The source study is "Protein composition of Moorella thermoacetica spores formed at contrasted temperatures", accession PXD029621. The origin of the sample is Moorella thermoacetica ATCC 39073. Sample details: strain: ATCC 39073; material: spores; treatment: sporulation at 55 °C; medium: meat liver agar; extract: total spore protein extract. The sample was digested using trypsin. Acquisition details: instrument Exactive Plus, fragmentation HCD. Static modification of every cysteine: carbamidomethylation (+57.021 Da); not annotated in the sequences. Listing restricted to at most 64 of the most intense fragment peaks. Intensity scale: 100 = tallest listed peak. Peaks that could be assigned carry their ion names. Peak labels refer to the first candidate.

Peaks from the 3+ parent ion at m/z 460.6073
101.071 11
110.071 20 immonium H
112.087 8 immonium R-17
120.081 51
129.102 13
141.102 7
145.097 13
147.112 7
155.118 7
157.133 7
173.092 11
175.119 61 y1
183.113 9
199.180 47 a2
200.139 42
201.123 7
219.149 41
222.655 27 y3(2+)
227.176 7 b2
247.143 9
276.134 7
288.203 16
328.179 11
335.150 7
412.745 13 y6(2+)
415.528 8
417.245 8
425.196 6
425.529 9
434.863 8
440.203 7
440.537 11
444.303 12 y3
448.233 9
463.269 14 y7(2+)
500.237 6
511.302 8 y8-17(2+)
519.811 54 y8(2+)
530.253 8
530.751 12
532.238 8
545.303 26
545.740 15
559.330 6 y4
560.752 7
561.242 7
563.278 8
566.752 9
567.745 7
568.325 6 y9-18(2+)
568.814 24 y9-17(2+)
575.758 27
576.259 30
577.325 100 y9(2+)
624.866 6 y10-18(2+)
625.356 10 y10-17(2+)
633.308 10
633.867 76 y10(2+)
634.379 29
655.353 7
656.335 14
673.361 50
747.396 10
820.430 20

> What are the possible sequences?
ILDLTHKDLRR
Reliability: 99%

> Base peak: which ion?
The peak at m/z 577.325 belongs to y9(2+), i.e. the last 9 residues (DLTHKDLRR), charge 2+.